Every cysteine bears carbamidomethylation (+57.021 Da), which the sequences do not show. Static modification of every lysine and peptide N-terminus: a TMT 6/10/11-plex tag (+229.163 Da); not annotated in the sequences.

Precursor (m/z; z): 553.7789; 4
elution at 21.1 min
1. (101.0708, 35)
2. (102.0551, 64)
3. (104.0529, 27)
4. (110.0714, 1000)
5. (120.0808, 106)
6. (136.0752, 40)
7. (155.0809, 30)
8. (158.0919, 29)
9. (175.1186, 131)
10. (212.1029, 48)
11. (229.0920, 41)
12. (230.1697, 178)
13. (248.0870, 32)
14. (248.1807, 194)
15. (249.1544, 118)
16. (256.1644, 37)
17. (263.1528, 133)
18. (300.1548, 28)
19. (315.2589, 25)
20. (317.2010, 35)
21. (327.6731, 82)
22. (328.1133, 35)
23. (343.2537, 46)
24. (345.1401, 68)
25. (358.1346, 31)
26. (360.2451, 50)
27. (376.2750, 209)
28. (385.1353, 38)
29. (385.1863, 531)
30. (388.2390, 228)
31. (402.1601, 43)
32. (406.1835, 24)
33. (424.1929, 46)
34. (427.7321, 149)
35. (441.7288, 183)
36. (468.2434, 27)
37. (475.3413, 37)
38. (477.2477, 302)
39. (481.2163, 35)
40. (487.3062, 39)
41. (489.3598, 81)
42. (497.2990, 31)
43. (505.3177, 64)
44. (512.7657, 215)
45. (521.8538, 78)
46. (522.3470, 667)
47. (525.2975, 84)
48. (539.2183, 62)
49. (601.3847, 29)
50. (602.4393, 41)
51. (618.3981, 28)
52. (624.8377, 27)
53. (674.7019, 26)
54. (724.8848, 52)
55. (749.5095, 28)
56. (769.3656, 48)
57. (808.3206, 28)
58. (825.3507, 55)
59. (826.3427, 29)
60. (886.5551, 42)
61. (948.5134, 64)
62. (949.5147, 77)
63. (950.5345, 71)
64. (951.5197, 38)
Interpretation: SAHEDIAALLHSAQHGPND (almost certain, 99%)
Modified residues: only the fixed ones
Formula: C91[13C]4H147N28[15N]O32
Calculated monoisotopic mass: 2211.0871 Da
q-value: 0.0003
Protein: KN motif and ankyrin repeat domain-containing protein 4 (KANK4, A0A8V0ZP92)
Location: 985-1003
Organism: Gallus gallus
Order not fixed by the main ion series: L9-H11, S12-Q14, N18-D19
Identified fragments: 101.0708 immonium Q, 102.0551 immonium E, 110.0714 immonium H, 155.0809 internal GP, 212.1029 internal PN, 230.1697 cleaved tag, 248.0870 y2, 256.1644 internal IAA, 263.1528 b3(2+), 300.1548 internal DIA, 317.2010 b1, 327.6731 b4(2+), 328.1133 y3-17, 345.1401 y3, 360.2451 a2, 385.1353 y4-17, 385.1863 b5(2+), 388.2390 b2, 402.1601 y4, 406.1835 internal HGPN, 424.1929 internal HSAQ, 441.7288 b6(2+), 468.2434 b7-18(2+), 477.2477 b7(2+), 497.2990 a3, 512.7657 b8(2+), 525.2975 b3, 539.2183 y5, 769.3656 b5, 808.3206 y8-17, 825.3507 y8

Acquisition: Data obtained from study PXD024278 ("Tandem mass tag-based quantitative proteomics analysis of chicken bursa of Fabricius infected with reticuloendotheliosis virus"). The specimen is from Gallus gallus. Recorded for this sample: strain: specific-pathogen-free chicken; material: bursa of Fabricius; fraction: 8. Digestion protease: trypsin. Which instrument and fragmentation? Q Exactive Plus and HCD.